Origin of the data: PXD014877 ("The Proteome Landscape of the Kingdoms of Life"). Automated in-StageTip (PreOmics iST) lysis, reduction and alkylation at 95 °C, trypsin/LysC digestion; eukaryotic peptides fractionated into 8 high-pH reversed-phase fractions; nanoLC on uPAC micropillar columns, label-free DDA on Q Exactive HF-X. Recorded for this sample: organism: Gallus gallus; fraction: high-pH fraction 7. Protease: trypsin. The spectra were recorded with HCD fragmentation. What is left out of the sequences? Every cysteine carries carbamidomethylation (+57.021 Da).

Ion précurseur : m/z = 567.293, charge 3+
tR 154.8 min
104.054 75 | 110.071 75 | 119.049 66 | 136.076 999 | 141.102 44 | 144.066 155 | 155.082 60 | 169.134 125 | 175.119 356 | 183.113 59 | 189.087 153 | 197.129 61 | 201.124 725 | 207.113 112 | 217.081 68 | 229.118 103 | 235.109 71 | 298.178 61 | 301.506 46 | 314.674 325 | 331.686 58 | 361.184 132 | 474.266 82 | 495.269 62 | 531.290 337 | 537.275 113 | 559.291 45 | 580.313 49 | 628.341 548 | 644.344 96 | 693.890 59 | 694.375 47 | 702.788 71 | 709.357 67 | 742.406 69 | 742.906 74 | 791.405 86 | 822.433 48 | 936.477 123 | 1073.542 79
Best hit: DTPVTIHNLEEYLR (confidence 0.99)
Formula: C75H118N20O25 | Share of listed intensity explained: 42% | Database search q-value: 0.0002 | Protein: E3 ubiquitin-protein ligase (TRIP12, A0A8V0ZV74) | Location: 1883-1896 | Neutral mass: 1698.857 Da
Peaks accounted for:
136.076  imm(Y)
175.119  y1
189.087  a2
936.477  y7
537.275  y8^2
644.344  y10^2
1073.542  y8
110.071  imm(H)
742.906  y12^2 M+1
742.406  y12^2
217.081  b2
709.357  y5
495.269  y12^3
298.178  int TPV
580.313  y4
822.433  y6